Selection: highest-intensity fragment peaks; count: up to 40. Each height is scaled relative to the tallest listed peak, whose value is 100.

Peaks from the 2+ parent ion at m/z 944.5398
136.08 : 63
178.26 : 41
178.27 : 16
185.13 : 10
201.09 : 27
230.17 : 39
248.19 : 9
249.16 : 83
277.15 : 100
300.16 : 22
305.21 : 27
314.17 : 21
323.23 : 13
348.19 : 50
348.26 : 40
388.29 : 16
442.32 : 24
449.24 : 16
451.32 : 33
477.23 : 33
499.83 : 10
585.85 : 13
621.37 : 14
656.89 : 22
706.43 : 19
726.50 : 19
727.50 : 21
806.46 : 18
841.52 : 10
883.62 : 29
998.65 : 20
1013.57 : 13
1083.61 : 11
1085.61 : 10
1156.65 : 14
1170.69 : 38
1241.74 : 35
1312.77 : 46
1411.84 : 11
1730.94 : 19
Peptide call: YLAEVAAGDDK(tmtpro)K(tmtpro)
Estimated probability: 99%
Modified residues: a TMTpro tag on K11 and a TMTpro tag on K12; Mass error: +2.7 ppm; Protein: 14-3-3 protein zeta/delta (Ywhaz, P63101); Position in protein: 128-139; Taxon: Mus musculus
Matched peaks: 136.08 = imm. Y | 185.13 = int. LA | 201.09 = int. AE | 249.16 = a2 | 277.15 = b2 | 300.16 = int. AEV | 305.21 = whole tag | 314.17 = int. LAE | 348.19 = b3 | 449.24 = a4 | 451.32 = y1 | 477.23 = b4 | 621.37 = y6++ | 656.89 = y7++ | 706.43 = y8++ | 806.46 = y10++ | 883.62 = y2 | 998.65 = y3 | 1170.69 = y5 | 1241.74 = y6 | 1312.77 = y7 | 1411.84 = y8

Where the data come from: The sample under study is from Mus musculus. The sample: material: heart. Proteolysis: trypsin. Instrument and fragmentation method: Orbitrap Fusion Lumos, HCD.